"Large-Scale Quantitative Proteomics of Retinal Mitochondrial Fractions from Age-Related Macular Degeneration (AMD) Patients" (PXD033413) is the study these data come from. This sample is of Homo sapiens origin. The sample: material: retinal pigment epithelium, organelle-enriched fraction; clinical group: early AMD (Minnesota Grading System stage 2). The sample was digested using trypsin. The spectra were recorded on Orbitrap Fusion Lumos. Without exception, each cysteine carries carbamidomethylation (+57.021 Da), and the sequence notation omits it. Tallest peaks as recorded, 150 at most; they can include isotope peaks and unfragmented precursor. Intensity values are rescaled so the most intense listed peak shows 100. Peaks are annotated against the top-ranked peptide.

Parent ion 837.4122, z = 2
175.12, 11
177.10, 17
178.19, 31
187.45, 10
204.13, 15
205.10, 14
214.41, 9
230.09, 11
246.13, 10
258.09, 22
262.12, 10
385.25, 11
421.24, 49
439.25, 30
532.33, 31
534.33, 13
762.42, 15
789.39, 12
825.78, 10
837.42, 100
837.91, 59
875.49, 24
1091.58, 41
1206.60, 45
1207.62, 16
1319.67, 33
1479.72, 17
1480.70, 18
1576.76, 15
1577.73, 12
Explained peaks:
y1	175.12
b2-H2O	177.10
int(PC-CO)	230.09
int(PC)	258.09
y3	385.25
y4	532.33
y6	762.42
y7	875.49
y9	1091.58
y10	1206.60
y11	1319.67
y12	1479.72
y13	1576.76
Call: PPCLDSELTEFPLR
Match confidence: firm, 99%
PTMs: only the fixed ones
Chemical formula: C74H116N18O24S
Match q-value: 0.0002
Species: Homo sapiens
Precursor neutral mass: 1672.810 Da
Peptide ends: one end was not made by the enzyme